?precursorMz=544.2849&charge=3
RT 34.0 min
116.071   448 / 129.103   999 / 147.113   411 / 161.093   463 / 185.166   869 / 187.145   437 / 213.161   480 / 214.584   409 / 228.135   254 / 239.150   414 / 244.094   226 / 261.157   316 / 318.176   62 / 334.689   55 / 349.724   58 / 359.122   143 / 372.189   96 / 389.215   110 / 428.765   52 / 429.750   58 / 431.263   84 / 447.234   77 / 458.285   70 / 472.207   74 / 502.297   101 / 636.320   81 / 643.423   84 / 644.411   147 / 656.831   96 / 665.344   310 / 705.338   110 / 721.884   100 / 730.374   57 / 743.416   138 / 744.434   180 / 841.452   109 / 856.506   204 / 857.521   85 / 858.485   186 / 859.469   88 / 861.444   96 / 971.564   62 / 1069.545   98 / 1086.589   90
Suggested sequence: STINEDINNKLQNK (99%)
Calculated mass: 1629.8322 Da
Explained intensity: 43%
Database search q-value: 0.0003
Protein match: Protein SEY1 homolog (SEY1, Q8ILT5)
Location: 702-715
Species: Plasmodium falciparum
Stretches of unproven order: S1-T2, N4-E5, N9-K10
Annotated peaks:
129.103  y_1-H2O
147.113  y_1
161.093  a_2
261.157  y_2
359.122  internal NED
372.189  y_3-NH3
389.215  y_3
429.750  y_7++
472.207  internal INED
502.297  y_4
656.831  y_11-NH3++
665.344  y_11++
721.884  y_12++
744.434  y_6
841.452  y_7-NH3
858.485  y_7
971.564  y_8
1086.589  y_9

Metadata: The specimen is from Plasmodium falciparum 3D7. The sample: strain: 3D7. Protease: trypsin. Setup: Q Exactive HF-X, HCD.